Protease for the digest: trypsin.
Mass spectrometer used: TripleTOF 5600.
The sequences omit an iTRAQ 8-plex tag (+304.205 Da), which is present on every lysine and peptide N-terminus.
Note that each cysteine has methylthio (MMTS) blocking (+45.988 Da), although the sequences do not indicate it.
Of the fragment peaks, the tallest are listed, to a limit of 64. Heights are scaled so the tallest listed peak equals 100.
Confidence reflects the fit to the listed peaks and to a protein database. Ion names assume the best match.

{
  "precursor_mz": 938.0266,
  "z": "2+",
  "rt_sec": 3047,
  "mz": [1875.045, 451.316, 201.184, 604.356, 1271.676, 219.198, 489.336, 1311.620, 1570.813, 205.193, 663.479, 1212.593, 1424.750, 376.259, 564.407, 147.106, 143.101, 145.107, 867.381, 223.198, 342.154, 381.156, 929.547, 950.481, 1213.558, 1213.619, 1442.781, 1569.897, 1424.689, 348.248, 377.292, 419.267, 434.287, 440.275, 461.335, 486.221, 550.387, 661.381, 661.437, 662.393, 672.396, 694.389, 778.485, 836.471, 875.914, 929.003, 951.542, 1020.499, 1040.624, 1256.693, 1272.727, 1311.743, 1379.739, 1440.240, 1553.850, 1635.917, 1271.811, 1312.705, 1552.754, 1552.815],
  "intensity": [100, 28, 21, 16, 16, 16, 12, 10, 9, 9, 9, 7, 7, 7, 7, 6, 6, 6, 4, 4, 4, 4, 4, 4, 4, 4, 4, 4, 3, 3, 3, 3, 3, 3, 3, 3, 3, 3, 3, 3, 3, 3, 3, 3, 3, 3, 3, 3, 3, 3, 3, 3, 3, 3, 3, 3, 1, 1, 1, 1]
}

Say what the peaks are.
a1: 348.248
y1-NH3: 434.287
y1: 451.316
a2: 461.335
b2: 489.336
y2: 564.407
b3: 604.356
y3: 663.479
y4: 778.485
b6: 950.481
b8: 1212.593
y8: 1271.676
b10: 1424.750
prec: 1875.045

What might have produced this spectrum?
{"ALDTMNFDVIK": "very strong, 99%"}